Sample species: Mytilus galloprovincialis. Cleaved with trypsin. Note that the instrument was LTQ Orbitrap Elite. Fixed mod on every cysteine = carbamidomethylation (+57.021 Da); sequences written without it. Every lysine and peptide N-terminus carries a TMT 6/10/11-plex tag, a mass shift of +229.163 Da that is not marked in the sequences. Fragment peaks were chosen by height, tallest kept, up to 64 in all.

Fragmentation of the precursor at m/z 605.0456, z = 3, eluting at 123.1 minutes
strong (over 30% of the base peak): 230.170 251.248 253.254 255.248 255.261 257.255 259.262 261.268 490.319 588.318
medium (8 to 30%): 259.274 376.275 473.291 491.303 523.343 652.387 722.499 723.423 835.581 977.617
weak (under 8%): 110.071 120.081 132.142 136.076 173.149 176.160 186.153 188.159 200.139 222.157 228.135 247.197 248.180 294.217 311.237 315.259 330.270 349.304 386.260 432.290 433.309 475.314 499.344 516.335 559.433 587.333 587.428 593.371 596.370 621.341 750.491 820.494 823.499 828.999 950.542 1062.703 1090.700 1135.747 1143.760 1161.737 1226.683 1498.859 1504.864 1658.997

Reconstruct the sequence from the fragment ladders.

The precursor at m/z 605.0456, charge 3+, has a neutral mass of 1812.115 Da.

y ladder, read from the C-terminal end, beginning with water plus a proton (19.018):
y1 376.275: +357.257 = K(+229.16)
y2 523.343: +147.068 = F
y3 652.387: +129.044 = E
y4 723.423: +71.036 = A
y6 950.542: +227.119 = possibly A + R, or L/I + N, or Q + V (order not shown)
From the last y ion up to MH+: 862.58 = an open gap

b series | from N-terminus | start H+ (1.007):
b1 587.428: +586.421 = K(+229.16) with the terminal +229.16
b2 750.491: +163.063 = Y
b4 977.617: +227.126 = possibly A + R, or L/I + N, or Q + V (order not shown)
b5 1090.700: +113.083 = L/I
b6 1161.737: +71.037 = A
MH+ less water exceeds the last b ion by 633.37, corresponding to an open gap

Between the cleavages of b 750.491 and y 950.542, by the precursor mass: 113.10 = L/I
Between the cleavages of b 977.617 and y 950.542, by the precursor mass: 114.03 = N

matched_peptide = KYINLAEFK; calculated_mass = 1812.112 Da. Note that the steps do not separate L from I.

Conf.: 99%
Assignments:
mz,ion
120.081,imm F
136.076,imm Y
230.170,intact tag
294.217,b1^2+
376.275,y1
432.290,b3^2+
523.343,y2
559.433,a1
587.428,b1
652.387,y3
722.499,a2
723.423,y4
750.491,b2
835.581,a3
950.542,y6
977.617,b4
1062.703,a5
1090.700,b5
1161.737,b6